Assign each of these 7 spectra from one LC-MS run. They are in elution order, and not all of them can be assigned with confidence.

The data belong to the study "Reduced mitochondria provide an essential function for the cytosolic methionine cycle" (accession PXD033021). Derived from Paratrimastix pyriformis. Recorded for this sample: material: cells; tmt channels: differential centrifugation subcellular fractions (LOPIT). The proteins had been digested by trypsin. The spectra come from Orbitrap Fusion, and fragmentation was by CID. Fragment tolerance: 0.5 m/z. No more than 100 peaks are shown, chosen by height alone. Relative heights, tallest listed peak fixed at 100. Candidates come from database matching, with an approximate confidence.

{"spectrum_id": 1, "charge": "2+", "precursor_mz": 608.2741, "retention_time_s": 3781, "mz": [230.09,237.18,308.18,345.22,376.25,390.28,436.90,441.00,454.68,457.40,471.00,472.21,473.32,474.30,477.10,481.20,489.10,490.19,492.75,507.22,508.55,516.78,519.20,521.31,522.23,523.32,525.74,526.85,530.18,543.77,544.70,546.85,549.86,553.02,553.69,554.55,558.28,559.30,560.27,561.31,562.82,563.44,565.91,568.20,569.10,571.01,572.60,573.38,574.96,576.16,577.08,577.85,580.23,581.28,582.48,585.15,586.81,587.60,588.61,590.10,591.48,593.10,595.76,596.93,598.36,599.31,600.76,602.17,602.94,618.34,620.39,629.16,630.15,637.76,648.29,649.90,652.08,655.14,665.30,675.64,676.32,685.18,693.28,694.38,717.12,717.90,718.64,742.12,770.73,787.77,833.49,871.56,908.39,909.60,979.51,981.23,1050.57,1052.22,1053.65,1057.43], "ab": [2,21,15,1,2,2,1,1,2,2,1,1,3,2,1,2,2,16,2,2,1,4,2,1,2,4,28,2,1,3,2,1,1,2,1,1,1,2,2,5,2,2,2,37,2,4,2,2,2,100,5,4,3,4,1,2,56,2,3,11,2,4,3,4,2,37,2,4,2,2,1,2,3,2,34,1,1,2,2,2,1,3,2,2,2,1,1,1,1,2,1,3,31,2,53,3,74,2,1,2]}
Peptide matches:
1) (+229.16)-DESSPYAAM(+15.99): 0.99
Mods: a TMT 6/10/11-plex tag on the N-terminus and oxidation on M9 | Intensity explained: 44% | Measured neutral mass: 1214.534 Da
Identified fragments: 1050.57: b(8), 979.51: b(7), 599.31: p-H2O^2, 568.20: y(5), 648.29: b(4), 908.39: b(6), 237.18: y(2), 308.18: y(3), 561.31: b(3), 569.10: y(5) 13C

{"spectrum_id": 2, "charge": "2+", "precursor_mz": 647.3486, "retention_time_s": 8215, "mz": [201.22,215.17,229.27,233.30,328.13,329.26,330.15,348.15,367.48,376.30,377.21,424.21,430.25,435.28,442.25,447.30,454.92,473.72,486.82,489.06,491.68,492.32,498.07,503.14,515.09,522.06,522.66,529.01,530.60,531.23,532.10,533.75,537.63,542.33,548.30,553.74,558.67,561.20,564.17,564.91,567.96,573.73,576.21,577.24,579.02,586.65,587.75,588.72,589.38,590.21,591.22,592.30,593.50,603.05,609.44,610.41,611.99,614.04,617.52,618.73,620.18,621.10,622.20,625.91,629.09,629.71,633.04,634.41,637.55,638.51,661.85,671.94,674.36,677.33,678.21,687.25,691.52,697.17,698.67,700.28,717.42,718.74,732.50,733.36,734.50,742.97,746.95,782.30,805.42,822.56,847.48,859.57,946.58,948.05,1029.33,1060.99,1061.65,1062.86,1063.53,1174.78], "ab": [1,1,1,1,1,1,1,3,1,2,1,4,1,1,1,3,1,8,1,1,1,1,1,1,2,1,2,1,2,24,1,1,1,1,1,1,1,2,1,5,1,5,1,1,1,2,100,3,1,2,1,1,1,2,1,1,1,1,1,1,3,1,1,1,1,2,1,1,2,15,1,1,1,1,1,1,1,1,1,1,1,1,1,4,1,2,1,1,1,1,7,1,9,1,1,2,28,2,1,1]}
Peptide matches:
1) (+229.16)-FDGALNVDIT: 0.99
Mods: a TMT 6/10/11-plex tag on the N-terminus | Intensity explained: 32% | Measured neutral mass: 1292.683 Da
Identified fragments: 1061.65: b(8), 531.23: b(3)-H2O, 638.51: p-H2O^2, 946.58: b(7), 847.48: b(6), 733.36: b(5), 348.15: y(3), 620.18: b(4), 447.30: y(4), 532.10: b(3)-H2O 13C, 621.10: b(4) 13C, 734.50: b(5) 13C

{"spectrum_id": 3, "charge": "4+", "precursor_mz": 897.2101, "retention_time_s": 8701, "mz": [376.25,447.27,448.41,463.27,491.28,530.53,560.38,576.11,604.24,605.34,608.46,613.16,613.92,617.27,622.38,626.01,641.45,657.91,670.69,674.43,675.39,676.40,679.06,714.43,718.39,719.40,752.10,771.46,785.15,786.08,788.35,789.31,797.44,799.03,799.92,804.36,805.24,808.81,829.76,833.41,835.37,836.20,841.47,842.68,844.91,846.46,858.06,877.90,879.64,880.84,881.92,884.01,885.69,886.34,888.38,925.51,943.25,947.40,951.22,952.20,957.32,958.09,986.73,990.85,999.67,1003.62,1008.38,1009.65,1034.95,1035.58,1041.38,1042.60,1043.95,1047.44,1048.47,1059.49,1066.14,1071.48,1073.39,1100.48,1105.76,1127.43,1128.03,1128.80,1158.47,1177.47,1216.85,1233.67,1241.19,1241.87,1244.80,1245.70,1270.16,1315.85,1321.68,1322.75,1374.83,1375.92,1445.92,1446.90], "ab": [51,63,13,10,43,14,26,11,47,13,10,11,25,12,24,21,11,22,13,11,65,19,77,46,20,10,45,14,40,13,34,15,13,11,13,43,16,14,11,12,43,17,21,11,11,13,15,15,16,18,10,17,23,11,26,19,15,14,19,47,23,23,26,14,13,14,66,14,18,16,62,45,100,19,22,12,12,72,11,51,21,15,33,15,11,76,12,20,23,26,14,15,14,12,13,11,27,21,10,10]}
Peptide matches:
1) (+229.16)-LSHDQDPEVC(+57.02)MGALMGLGLVGAGTNN(+0.98)GTIAK(+229.16): 0.90
Mods: a TMT 6/10/11-plex tag on the N-terminus, carbamidomethylation on C10, deamidation on N26 and a TMT 6/10/11-plex tag on K31 | Intensity explained: 28% | Measured neutral mass: 3584.811 Da
Identified fragments: 1177.47: b(20)^2, 1071.48: b(18)^2, 447.27: y(2), 376.25: y(1), 752.10: y(14)^2, 835.37: b(13)^2, 1128.03: b(19)^2, 560.38: y(3), 1241.19: b(22)^2, 1048.47: y(8), 1105.76: y(9), 626.01: b(9)^2, 1233.67: y(11), 718.39: y(5), 925.51: b(6), 808.81: y(15)^2, 771.46: b(11)^2, 947.40: y(7), 448.41: y(2) 13C, 833.41: y(6), 1446.90: y(13) 13C, 463.27: b(6)^2, 1445.92: y(13), 719.40: y(5) 13C

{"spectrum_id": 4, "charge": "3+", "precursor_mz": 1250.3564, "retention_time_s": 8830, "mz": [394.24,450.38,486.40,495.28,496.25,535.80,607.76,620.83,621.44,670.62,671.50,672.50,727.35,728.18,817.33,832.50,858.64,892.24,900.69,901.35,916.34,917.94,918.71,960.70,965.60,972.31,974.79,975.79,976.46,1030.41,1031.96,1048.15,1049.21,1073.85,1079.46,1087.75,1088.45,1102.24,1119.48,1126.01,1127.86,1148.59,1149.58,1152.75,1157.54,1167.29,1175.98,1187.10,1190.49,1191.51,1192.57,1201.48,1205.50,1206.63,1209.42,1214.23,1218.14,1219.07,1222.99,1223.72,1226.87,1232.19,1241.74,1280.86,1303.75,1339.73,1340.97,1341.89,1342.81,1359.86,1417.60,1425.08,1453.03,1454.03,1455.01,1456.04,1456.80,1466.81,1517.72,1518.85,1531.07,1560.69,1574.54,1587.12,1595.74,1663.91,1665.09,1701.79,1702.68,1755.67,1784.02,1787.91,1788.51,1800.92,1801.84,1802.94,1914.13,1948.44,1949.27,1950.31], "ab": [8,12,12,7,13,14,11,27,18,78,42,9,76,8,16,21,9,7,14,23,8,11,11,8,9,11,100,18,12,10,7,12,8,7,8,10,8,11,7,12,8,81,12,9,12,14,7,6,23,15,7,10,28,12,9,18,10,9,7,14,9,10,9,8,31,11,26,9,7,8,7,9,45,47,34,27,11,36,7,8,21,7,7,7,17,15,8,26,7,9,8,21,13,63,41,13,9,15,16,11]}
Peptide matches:
1) (+229.16)-K(+229.16)AQ(+0.98)LAVGNVLPIGNLPEGTIIC(+57.02)NVEQNVGDR as its M+1 isotope: 0.70
2) (+229.16)-K(+229.16)AQLAVGN(+0.98)VLPIGNLPEGTIIC(+57.02)NVEQNVGDR as its M+1 isotope: 0.10
3) (+229.16)-K(+229.16)AQLAVGNVLPIGN(+0.98)LPEGTIIC(+57.02)NVEQNVGDR as its M+1 isotope: 0.05
Measured neutral mass: 3748.047 Da (M+1 peak)
Identified fragments for the leading candidate: 974.79: b(15)^2, 727.35: b(10)^2, 1800.92: y(16), 1454.03: b(10), 1801.84: y(16) 13C, 1466.81: b(24)^2, 1455.01: b(10) 13C, 1303.75: y(11), 1340.97: b(9), 1701.79: b(28)^2, 901.35: y(16)^2, 1190.49: y(10), 1787.91: b(30)^2, 1531.07: b(25)^2, 621.44: b(8)^2, 1949.27: b(15) 13C, 817.33: y(7), 1948.44: b(15), 1191.51: y(10) 13C, 900.69: b(4), 486.40: b(5)^2, 1339.73: y(25)^2, 1087.75: b(17)^2, 1914.13: y(17), 1425.08: y(27)^2, 1241.74: b(8), 1341.89: b(9) 13C, 1359.86: b(22)^2, 1127.86: b(7), 1784.02: y(16)-NH3, 1518.85: y(13) 13C, 394.24: b(3)^2, 1517.72: y(13), 892.24: y(16)-H2O^2

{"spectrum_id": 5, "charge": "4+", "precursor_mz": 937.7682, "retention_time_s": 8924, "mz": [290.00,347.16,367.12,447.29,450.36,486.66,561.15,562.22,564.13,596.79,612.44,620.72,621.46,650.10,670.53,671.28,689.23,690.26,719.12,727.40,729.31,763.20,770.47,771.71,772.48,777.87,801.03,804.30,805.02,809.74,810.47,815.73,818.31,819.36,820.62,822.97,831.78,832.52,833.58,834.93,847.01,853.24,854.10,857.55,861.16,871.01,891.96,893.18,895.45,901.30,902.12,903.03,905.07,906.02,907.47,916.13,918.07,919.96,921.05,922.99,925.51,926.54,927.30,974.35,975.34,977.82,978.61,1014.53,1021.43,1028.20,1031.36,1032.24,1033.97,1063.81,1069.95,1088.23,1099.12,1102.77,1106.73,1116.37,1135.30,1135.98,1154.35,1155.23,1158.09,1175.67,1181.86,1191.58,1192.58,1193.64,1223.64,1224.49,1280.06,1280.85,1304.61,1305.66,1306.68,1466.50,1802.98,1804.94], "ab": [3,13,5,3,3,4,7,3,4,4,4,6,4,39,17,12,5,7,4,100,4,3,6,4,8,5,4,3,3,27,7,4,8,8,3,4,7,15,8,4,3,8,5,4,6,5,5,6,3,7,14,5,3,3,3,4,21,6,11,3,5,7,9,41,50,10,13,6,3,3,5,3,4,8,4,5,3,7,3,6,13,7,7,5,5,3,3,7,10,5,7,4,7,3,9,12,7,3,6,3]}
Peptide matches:
1) (+229.16)-K(+229.16)AQLAVGNVLPIGNLPEGTIIC(+57.02)NVEQN(+0.98)VGDR: 0.65
2) (+229.16)-K(+229.16)AQLAVGNVLPIGNLPEGTIIC(+57.02)NVEQ(+0.98)NVGDR: 0.15
Positional isomers that this scan does not fully resolve.
Measured neutral mass: 3747.044 Da
Identified fragments for the leading candidate: 727.40: b(10)^2, 974.35: b(15)^2, 670.53: b(9)^2, 832.52: b(12)^2, 347.16: y(3), 671.28: y(6)-H2O, 1304.61: y(11), 853.24: y(15)^2, 818.31: y(7), 1191.58: y(10), 561.15: y(5), 689.23: y(6), 1031.36: y(9), 562.22: y(5) 13C, 290.00: y(2), 1032.24: y(9) 13C

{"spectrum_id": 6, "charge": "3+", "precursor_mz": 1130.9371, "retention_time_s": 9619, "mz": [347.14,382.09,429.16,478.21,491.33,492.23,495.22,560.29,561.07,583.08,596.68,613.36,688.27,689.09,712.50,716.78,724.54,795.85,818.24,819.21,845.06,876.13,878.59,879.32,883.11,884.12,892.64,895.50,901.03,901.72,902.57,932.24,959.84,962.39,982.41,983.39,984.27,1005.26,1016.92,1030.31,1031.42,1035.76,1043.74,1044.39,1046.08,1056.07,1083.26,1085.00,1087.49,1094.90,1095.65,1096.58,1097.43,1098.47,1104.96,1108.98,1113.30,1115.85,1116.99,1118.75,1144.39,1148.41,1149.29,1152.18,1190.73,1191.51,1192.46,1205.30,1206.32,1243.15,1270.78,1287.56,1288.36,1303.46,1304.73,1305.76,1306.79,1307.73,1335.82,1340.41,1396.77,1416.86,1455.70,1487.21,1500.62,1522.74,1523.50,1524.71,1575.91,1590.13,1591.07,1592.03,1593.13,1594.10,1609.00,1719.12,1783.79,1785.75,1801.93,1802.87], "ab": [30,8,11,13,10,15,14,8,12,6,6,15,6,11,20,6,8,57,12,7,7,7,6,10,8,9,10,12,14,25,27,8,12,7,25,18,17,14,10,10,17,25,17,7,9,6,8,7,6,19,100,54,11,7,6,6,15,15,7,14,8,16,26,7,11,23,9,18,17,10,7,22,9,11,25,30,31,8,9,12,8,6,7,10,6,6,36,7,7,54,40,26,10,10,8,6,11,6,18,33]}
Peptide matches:
1) (+229.16)-AQLAVGNVLPIGNLPEGTIIC(+57.02)NVEQ(+0.98)NVGDR: 0.55
2) (+229.16)-AQLAVGNVLPIGNLPEGTIIC(+57.02)NVEQN(+0.98)VGDR: 0.20
3) (+229.16)-AQLAVGNVLPIGNLPEGTIIC(+57.02)N(+0.98)VEQNVGDR: 0.15
Positional isomers that this scan does not fully resolve.
Measured neutral mass: 3389.789 Da
Identified fragments for the leading candidate: 1095.65: b(9), 795.85: b(14)^2, 1096.58: b(9) 13C, 1590.13: b(14), 1591.07: b(14) 13C, 347.14: y(3), 1305.76: b(11), 1304.73: y(11), 982.41: b(8), 901.72: y(16)^2, 1191.51: y(10), 1287.56: b(23)^2 or y(11)-NH3, 712.50: b(5), 1205.30: y(22)^2, 1801.93: y(16), 983.39: b(8) 13C, 1031.42: y(9), 1043.74: y(19)^2, 1148.41: y(21)^2, 613.36: b(4), 818.24: y(7), 1340.41: y(25)^2, 689.09: y(6), 429.16: b(2) or y(4)-NH3, 892.64: y(16)-H2O^2, 1192.46: y(10) 13C, 560.29: y(5), 1609.00: b(29)^2, 819.21: y(7) 13C, 1575.91: y(14), 1044.39: b(19)^2, 1522.74: b(27)^2, 1500.62: y(13)-H2O

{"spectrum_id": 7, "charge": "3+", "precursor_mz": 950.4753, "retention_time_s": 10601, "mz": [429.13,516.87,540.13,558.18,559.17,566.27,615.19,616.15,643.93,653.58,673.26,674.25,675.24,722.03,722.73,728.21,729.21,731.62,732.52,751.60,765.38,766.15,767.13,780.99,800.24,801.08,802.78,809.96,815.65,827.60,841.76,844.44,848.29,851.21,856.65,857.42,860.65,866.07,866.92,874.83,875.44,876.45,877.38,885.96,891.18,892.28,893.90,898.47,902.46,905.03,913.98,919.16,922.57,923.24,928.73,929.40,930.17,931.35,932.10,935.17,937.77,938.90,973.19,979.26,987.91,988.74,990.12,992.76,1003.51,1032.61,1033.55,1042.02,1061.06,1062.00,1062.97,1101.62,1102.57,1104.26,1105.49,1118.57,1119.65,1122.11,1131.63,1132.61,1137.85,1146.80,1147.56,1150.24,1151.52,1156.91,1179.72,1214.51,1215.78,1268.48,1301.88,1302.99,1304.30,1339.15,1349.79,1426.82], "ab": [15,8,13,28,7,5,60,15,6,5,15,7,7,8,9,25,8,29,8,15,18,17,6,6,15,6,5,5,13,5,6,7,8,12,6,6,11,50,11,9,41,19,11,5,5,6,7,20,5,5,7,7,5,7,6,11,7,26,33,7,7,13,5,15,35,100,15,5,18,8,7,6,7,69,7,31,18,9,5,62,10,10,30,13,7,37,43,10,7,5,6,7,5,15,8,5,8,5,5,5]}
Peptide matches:
1) (+229.16)-TATAVDDEVGDGTSSIILFIGELC(+57.02)H: 0.99
Mods: a TMT 6/10/11-plex tag on the N-terminus and carbamidomethylation on C24 | Intensity explained: 48% | Measured neutral mass: 2848.404 Da
Identified fragments: 1062.00: b(19)^2, 1118.57: b(20)^2, 615.19: y(5), 866.07: b(16)-H2O^2, 875.44: y(7), 1146.80: b(21)^2, 987.91: b(18)^2, 1101.62: y(9), 1131.63: b(9), 731.62: b(13)^2, 558.18: y(4), 931.35: b(17)^2, 728.21: y(6), 876.45: y(7) 13C, 1102.57: y(9) 13C, 979.26: b(18)-H2O^2, 616.15: y(5) 13C, 429.13: y(3), 673.26: b(5), 1132.61: b(9) 13C, 874.83: b(16)^2, 1301.88: y(11), 729.21: y(6) 13C, 1032.61: b(8), 559.17: y(4) 13C, 674.25: b(5) 13C, 1033.55: b(8) 13C, 1302.99: y(11) 13C